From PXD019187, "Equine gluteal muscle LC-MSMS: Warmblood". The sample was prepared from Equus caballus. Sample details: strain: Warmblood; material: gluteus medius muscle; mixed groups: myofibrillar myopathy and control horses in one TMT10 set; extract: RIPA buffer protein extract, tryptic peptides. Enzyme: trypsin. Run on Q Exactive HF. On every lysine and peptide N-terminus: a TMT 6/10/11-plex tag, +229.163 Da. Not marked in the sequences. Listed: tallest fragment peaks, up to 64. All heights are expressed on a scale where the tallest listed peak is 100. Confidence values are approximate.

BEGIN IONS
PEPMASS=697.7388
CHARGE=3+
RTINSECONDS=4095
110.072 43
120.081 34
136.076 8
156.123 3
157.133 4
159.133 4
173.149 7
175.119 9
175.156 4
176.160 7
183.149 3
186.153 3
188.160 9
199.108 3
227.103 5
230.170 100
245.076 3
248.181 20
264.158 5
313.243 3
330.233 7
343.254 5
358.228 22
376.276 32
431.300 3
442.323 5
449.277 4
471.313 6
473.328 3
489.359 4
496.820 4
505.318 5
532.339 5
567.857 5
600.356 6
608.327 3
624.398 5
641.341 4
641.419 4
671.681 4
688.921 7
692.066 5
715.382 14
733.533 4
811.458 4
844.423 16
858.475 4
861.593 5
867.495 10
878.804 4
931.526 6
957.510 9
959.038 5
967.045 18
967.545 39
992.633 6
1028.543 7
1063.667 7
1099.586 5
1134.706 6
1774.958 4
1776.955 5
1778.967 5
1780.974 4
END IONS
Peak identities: 230.170 tag ion; 330.233 a1; 358.228 b1; 376.276 y1; 431.300 y3^2; 471.313 b2; 496.820 y4^2; 532.339 y5^2; 567.857 y6^2; 600.356 b3; 624.398 y7^2; 688.921 y8^2; 692.066 parent-17^3; 715.382 b4; 733.533 y2; 844.423 b5; 858.475 b11^2; 861.593 y3; 867.495 y11^2; 957.510 b6; 992.633 y4; 1028.543 b7; 1063.667 y5; 1099.586 b8; 1134.706 y6
Likeliest peptide: QLEDELAAMQKK [confident]
Backbone bonds with an ion: 11 of 11
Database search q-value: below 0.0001
Protein: Nucleoporin 210 like (TPM3, A0A5F5PGV6)
Residues: 39-50
Organism: Equus caballus